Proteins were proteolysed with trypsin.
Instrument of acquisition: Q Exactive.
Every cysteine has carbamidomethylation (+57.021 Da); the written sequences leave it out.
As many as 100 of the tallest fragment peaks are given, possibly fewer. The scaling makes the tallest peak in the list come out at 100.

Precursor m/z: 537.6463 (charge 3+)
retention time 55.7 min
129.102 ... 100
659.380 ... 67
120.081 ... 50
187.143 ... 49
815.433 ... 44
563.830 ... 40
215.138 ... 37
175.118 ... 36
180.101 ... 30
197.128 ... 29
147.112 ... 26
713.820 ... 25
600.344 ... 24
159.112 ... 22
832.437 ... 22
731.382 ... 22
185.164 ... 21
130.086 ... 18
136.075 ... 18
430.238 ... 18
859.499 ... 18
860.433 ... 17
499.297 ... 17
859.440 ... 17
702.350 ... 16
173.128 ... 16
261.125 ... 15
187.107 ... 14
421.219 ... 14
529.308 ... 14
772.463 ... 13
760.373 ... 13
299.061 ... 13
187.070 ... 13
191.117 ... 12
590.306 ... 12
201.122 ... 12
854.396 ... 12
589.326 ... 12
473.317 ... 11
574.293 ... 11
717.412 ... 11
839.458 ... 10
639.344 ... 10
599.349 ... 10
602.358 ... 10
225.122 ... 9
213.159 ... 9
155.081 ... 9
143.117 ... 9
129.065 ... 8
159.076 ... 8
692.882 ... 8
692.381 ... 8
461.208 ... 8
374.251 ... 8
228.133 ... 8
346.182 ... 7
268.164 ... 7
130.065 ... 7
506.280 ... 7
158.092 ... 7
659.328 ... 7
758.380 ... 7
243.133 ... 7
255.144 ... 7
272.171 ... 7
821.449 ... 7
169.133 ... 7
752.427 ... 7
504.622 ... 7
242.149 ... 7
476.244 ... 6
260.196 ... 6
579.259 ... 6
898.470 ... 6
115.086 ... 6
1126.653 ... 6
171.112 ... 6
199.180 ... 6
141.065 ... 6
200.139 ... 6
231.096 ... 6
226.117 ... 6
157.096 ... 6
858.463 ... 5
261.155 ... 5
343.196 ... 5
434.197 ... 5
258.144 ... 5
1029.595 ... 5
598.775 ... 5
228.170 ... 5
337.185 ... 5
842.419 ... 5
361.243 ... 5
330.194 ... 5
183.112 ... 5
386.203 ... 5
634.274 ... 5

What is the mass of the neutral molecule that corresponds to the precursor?
First m/z − 1.00728, then × 3: 1609.917 Da.

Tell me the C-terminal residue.
Arginine, written R.

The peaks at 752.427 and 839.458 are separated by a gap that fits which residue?
The residue matching the gap of 87.031 is serine (S), residue mass 87.032.

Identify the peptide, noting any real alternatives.
1. VKGEAPGLSIGEVAKR (0.99)

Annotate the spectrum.
158.092 -> y1-NH3, 175.118 -> y1, 226.117 -> internal APG, 228.170 -> b2, 258.144 -> internal GLS, 268.164 -> b3-NH3, 330.194 -> y6 2+, 374.251 -> y3, 386.203 -> internal KGEA, 473.317 -> y4, 504.622 -> y15 3+, 563.830 -> y11 2+, 599.349 -> y12 2+, 602.358 -> y5, 639.344 -> b7, 659.380 -> y6, 692.381 -> y14 2+, 692.882 -> y14 2+ isotope, 752.427 -> b8, 772.463 -> y7, 821.449 -> b9-H2O, 839.458 -> b9, 859.499 -> y8, 1029.595 -> y10, 1126.653 -> y11